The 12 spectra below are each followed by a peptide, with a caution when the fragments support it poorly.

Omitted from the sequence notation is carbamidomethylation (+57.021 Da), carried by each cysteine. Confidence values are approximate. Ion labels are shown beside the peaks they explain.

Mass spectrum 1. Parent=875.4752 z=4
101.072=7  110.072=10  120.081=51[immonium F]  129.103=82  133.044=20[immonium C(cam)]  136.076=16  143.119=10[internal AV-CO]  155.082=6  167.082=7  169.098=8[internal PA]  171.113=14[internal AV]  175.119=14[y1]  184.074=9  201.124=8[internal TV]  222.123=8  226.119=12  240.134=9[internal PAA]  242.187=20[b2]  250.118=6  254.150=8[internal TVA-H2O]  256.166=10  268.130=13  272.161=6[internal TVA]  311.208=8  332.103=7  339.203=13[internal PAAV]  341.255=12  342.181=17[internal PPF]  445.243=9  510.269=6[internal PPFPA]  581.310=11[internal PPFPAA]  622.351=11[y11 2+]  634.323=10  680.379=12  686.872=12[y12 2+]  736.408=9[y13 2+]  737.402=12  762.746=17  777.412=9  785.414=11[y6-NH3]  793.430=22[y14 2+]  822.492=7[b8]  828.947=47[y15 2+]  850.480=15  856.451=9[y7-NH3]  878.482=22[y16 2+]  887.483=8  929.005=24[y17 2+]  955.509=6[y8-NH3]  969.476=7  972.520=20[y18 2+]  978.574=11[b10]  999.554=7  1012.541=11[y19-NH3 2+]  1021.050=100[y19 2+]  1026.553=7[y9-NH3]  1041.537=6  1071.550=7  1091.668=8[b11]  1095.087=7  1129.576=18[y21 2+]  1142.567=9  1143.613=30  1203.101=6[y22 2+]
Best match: LKPPFPAAVGLFGCPSTVANVETVAVAPTICRR picked at isotope +3
Confidence in the match: 90%
Competing matches: nothing close
Calculated mass: 3494.8530 Da
Protein match: NADH-ubiquinone oxidoreductase 51 kDa subunit, mitochondrial (nuo-51, P24917)
Position in protein: 237-269
Protein's organism: Neurospora crassa
Neutral mass: 3497.872 Da (M+3 peak)

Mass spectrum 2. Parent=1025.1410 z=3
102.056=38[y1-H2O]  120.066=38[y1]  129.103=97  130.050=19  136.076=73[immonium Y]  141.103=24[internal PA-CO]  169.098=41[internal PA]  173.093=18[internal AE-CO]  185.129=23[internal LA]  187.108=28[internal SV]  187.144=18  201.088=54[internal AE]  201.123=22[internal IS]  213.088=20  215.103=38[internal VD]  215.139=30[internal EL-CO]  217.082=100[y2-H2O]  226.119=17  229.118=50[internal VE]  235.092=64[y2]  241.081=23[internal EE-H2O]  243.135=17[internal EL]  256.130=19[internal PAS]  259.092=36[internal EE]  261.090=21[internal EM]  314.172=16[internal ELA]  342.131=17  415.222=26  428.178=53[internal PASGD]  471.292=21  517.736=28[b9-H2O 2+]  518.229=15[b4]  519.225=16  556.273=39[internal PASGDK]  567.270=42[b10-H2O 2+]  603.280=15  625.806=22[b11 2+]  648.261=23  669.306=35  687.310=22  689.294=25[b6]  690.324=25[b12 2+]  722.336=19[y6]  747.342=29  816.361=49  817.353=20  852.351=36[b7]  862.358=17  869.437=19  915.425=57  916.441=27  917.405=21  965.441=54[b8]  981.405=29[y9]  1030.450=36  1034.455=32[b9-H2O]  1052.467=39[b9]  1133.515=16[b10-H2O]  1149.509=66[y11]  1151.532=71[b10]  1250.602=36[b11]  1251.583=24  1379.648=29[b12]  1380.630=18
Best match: KEEMGNYISVVELAEETPASGDKMEVDT picked at isotope +2
Confidence in the match: 90%
Competing matches: nothing close
Calculated mass: 3070.3999 Da
Protein match: proteasome endopeptidase complex (pcb-2, Q7SDF7)
Position in protein: 248-275
Protein's organism: Neurospora crassa
Neutral mass: 3072.401 Da (M+2 peak)

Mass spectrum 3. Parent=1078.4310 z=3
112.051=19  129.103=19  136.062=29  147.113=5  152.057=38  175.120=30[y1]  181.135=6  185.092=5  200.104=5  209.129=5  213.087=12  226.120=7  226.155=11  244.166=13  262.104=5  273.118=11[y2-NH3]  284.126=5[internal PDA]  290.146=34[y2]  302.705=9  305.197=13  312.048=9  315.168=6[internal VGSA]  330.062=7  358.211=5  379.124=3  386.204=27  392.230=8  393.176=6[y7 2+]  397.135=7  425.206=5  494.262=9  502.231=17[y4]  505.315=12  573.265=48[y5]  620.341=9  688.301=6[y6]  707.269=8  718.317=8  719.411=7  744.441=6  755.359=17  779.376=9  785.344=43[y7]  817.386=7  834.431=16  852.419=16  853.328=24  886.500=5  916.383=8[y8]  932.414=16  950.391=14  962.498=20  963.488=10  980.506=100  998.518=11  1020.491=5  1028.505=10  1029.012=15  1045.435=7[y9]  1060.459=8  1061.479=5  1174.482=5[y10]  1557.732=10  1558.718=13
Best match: EDS(ph)TATGSKETTPDVGSANEEEMPDAPDDR picked at isotope +2
Confidence in the match: 25%
Competing matches: EDST(ph)ATGSKETTPDVGSANEEEMPDAPDDR picked at isotope +2, 25%; EDSTATGSKETT(ph)PDVGSANEEEMPDAPDDR picked at isotope +2, 10%; EDSTAT(ph)GSKETTPDVGSANEEEMPDAPDDR picked at isotope +2, 10%; something else, 30%
Positional isomers that this scan does not fully resolve.
Neutral mass: 3232.271 Da (M+2 peak)

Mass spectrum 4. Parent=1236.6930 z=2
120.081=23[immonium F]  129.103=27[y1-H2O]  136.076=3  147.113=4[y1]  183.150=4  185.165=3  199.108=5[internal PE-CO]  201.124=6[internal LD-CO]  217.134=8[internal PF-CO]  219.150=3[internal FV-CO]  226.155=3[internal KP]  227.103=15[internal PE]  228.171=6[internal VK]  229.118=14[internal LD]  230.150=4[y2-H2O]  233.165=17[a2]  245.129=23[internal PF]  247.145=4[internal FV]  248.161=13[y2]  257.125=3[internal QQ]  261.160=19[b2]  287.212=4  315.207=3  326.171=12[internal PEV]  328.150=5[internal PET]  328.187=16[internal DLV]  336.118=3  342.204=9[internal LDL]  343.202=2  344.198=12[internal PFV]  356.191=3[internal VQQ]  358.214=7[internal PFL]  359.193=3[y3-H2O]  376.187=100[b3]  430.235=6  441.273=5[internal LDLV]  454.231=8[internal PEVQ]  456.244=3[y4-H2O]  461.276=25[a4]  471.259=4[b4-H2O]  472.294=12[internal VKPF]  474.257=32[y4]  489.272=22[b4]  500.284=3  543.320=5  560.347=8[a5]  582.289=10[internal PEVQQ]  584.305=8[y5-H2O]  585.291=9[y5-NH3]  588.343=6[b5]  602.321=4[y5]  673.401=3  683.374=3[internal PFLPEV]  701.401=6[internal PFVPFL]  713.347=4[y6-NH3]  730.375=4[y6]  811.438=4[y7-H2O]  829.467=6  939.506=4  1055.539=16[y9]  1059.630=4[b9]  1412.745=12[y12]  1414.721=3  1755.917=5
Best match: FLDLVKPFVPFLPEVQQPETK picked at isotope +1
Confidence in the match: 99%
Competing matches: nothing close
Calculated mass: 2470.3512 Da
Protein match: Protein transport protein SEC61 subunit alpha (sec-61, Q870W0)
Position in protein: 6-26
Protein's organism: Neurospora crassa
Neutral mass: 2471.371 Da (M+1 peak)

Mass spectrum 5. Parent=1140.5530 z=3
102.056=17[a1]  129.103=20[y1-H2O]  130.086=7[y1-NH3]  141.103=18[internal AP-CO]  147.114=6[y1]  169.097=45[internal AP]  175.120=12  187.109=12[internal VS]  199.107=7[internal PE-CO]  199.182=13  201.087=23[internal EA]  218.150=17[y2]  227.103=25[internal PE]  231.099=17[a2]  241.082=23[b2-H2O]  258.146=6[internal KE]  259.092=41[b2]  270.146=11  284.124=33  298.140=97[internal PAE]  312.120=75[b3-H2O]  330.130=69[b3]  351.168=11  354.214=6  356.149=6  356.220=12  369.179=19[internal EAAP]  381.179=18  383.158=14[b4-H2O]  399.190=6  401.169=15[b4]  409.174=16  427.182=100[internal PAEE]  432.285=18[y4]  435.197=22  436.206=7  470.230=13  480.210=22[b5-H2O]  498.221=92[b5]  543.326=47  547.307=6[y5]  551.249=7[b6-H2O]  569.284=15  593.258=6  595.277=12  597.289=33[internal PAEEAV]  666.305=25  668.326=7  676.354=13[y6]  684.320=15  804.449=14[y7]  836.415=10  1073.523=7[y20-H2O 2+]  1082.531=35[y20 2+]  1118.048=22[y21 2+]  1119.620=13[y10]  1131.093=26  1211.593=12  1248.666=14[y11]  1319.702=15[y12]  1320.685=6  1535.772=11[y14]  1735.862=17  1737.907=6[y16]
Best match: EEAAPAEEAVSVAPEAETTSEAETTLKEDTLAK picked at isotope +2
Confidence in the match: 99%
Competing matches: nothing close
Calculated mass: 3416.6206 Da
Protein match: AMP-activated protein kinase glycogen-binding domain-containing protein (NCU06247, Q7SBR0)
Position in protein: 328-360
Protein's organism: Neurospora crassa
Neutral mass: 3418.637 Da (M+2 peak)

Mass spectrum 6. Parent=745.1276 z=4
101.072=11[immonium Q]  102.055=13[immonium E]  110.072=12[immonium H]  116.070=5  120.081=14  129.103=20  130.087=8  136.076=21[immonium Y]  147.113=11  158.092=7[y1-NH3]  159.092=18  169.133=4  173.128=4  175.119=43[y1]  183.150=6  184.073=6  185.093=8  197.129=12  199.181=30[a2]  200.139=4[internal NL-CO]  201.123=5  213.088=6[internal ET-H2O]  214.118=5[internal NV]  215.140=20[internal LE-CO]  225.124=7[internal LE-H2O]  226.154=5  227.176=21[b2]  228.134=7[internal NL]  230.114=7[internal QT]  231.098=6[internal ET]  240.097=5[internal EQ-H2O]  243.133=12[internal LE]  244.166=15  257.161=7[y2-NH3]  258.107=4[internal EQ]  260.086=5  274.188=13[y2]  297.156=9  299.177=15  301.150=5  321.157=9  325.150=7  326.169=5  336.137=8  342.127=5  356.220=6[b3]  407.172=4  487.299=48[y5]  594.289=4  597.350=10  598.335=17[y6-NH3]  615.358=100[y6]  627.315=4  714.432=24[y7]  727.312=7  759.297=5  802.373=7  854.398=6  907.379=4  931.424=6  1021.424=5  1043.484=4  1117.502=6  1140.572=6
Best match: LLETEQSNNVYVHQTYDNLVQGGVVR picked at isotope +2
Confidence in the match: 65%
Competing matches: LLETEQSN(deam)NVYVHQTYDNLVQGGVVR picked at isotope +1, 10%; LLETEQSNN(deam)VYVHQTYDNLVQGGVVR picked at isotope +1, 5%; LLETEQSNNVYVHQTYDN(deam)LVQGGVVR picked at isotope +1, 5%; something else, 15%
Either deamidation, or the instrument picked a heavier isotope.
Protein match: assimilatory sulfite reductase (NADPH) (cys-2, Q7RZE3)
Position in protein: 417-442
Protein's organism: Neurospora crassa
Neutral mass: 2976.481 Da (M+2 peak)

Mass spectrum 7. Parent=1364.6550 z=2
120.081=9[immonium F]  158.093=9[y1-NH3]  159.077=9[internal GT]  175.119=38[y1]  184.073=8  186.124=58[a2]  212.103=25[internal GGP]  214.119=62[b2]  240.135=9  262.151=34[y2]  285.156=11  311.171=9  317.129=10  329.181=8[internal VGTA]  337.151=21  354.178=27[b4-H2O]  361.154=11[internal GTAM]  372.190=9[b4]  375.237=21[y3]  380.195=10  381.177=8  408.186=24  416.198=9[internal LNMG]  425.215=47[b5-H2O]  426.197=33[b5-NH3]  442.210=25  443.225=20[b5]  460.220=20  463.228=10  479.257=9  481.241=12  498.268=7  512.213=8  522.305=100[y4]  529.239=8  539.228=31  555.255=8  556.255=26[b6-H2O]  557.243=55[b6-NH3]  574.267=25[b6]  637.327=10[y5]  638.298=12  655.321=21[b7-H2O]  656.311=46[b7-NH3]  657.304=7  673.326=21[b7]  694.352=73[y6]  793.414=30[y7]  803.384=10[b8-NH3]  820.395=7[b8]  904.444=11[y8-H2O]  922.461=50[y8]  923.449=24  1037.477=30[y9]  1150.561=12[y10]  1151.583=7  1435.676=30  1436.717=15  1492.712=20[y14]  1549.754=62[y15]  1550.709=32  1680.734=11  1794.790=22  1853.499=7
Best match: NVGTAMVFLNMGGPSTLDEVGDFLSR picked at isotope +1
Confidence in the match: 70%
Competing matches: NVGTAMVFLN(deam)MGGPSTLDEVGDFLSR, 30%
Either deamidation, or the instrument picked a heavier isotope.
Protein match: Ferrochelatase (NCU08291, Q7SA94)
Position in protein: 48-73
Protein's organism: Neurospora crassa
Neutral mass: 2727.295 Da (M+1 peak)

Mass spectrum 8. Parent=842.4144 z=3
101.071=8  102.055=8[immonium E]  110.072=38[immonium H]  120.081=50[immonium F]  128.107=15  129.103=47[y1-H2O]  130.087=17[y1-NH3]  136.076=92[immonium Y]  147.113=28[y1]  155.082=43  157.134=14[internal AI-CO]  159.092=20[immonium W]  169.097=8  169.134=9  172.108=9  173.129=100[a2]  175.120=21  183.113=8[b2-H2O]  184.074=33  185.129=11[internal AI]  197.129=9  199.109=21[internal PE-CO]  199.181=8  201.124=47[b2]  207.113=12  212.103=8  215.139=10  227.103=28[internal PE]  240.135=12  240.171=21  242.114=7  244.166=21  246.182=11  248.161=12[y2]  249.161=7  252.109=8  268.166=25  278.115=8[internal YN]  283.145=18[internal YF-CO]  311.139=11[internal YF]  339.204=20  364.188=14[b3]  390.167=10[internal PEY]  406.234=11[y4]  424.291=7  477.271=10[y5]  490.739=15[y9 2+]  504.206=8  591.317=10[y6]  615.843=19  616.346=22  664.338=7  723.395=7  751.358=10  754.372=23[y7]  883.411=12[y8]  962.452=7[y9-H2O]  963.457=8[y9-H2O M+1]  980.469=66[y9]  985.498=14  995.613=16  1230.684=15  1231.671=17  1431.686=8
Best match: SIYFAWLN(deam)HEVAIPEYNASATK
Confidence in the match: 50%
Competing matches: SIYFAWLNHEVAIPEYNASATK picked at isotope +1, 40%
Either deamidation, or the instrument picked a heavier isotope.
Protein match: Cell division control protein 73 C-terminal domain-containing protein (NCU16790, V5IND2)
Position in protein: 75-96
Protein's organism: Neurospora crassa
Neutral mass: 2524.221 Da

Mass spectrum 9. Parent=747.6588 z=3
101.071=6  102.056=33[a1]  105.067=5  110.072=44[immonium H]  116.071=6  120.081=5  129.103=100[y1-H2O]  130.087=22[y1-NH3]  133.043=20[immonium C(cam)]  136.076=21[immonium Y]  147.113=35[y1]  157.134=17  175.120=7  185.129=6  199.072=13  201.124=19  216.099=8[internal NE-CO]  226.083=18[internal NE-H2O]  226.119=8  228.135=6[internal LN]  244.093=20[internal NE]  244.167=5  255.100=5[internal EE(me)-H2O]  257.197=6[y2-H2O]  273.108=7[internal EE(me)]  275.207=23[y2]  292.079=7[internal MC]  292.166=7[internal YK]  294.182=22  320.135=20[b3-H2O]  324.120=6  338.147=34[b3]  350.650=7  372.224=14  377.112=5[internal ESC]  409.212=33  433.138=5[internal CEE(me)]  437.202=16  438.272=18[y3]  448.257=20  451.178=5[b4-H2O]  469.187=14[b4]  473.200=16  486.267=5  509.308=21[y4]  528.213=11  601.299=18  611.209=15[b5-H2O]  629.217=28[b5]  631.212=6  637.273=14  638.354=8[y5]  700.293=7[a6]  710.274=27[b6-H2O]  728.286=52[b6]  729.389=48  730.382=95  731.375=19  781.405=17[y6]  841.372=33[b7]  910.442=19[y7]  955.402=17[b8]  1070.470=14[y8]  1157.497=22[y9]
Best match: EAHMCVLNESCEE(me)EAYKK
Confidence in the match: 80%
Competing matches: EAHMCVLNESCEEE(me)AYKK, 5%; something else, 15%
Positional isomers that this scan does not fully resolve.
Protein match: 40S ribosomal protein S12 (NCU06432, Q7RV74)
Position in protein: 61-78
Protein's organism: Neurospora crassa
Neutral mass: 2239.955 Da

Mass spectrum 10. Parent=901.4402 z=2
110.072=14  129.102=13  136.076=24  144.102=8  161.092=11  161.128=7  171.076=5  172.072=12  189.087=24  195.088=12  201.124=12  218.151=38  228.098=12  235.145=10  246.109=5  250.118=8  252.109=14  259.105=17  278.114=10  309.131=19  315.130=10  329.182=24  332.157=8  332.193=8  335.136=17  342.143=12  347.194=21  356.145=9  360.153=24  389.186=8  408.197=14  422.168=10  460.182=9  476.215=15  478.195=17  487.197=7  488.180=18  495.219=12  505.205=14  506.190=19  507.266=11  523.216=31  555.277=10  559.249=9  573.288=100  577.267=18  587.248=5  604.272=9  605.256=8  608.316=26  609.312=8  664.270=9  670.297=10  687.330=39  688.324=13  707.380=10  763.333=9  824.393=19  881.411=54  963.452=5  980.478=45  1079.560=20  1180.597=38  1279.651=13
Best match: no peptide assigned
Neutral mass: 1800.866 Da

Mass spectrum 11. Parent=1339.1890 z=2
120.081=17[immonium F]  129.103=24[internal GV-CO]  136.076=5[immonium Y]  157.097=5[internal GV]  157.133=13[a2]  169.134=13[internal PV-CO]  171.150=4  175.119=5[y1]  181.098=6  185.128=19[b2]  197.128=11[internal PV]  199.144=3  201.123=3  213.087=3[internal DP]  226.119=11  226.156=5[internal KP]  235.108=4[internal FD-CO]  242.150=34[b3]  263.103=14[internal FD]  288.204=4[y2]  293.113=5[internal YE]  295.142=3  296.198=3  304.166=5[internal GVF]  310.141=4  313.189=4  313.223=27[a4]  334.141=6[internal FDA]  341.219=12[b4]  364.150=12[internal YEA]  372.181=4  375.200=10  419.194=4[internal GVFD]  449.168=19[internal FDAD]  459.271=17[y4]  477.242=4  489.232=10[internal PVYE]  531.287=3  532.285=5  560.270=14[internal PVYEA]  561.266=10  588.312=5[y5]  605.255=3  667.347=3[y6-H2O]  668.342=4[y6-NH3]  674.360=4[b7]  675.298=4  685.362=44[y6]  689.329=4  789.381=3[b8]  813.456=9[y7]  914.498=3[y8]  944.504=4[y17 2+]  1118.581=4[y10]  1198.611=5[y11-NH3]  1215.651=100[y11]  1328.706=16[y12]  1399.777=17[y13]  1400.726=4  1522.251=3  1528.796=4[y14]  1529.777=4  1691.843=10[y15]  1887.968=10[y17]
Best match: AIGVFDADPVYEALPGFTKPEGNLR picked at isotope +1
Confidence in the match: 99%
Competing matches: nothing close
Calculated mass: 2675.3595 Da
Protein match: Eukaryotic translation initiation factor 2A (NCU06099, Q7S5I8)
Position in protein: 14-38
Protein's organism: Neurospora crassa
Neutral mass: 2676.363 Da (M+1 peak)

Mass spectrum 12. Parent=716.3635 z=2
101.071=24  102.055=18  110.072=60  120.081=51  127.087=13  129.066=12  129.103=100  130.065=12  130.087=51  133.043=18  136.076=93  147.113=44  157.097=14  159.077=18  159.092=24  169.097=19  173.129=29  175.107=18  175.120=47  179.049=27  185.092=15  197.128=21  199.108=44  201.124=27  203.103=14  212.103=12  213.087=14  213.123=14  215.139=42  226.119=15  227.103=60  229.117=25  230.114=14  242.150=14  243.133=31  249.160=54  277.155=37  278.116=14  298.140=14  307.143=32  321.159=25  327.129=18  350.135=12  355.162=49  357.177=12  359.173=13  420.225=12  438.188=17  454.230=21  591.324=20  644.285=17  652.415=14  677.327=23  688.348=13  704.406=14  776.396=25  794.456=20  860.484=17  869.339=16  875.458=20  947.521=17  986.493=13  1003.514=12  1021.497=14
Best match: unidentified
Neutral mass: 1430.712 Da

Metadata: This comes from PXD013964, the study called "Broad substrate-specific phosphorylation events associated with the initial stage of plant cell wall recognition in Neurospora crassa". Source organism: Neurospora crassa. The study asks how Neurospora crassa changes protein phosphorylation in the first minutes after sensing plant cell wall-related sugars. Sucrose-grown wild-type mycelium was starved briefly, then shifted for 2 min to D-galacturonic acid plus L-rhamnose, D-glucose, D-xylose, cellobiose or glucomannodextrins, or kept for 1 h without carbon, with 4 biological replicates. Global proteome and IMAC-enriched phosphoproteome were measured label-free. Digestion was done with trypsin. Recorded on Q Exactive.